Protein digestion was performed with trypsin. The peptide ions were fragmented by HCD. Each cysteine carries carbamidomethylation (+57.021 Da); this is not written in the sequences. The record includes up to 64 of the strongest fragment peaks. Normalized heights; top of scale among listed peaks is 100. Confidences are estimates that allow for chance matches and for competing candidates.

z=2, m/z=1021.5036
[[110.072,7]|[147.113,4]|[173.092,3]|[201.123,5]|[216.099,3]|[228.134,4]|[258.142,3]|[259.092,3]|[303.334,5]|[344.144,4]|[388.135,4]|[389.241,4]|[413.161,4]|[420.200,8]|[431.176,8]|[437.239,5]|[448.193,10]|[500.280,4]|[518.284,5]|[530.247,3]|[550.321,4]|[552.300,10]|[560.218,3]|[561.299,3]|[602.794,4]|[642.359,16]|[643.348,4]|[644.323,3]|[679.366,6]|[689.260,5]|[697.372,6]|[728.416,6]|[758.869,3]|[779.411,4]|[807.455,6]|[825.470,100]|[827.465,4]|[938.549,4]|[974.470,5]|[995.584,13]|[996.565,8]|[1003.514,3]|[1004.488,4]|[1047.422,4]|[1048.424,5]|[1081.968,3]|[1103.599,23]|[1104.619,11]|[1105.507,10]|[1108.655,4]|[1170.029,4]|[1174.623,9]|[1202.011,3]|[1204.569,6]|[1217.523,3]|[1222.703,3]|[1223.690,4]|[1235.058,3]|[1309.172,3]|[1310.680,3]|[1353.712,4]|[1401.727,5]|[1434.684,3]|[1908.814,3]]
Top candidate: TAEEEEMNLGIPPIELEK (0.99)
Modified residues: none | Chemical formula: C88H144N20O33S | Monoisotopic mass: 2040.9925 Da | Precursor error: +0.1 ppm | Explained intensity: 50% | Bond coverage: 13 of 17 | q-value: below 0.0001 | Observed mass: 2040.993 Da | Order not fixed by the main ion series: T1-A2, P13-I14, L16-E17
Assigned peaks: y1 147.113, y3 389.241, y4 518.284, y6 728.416, y7 825.470, y8 938.549, y9 995.584, y10 1108.655, y11 1222.703, b2 173.092, b4 431.176, b5 560.218, b6 689.260, b9 1047.422, b11 1217.523, y2-H2O 258.142, y4-H2O 500.280, y7-H2O 807.455, b4-H2O 413.161, internal-NL 228.134, internal-EE 259.092, internal-EEE 388.135, internal-PPIE 437.239, internal-PPIEL 550.321, internal-PPIELE 679.366, b9 isotope 1048.424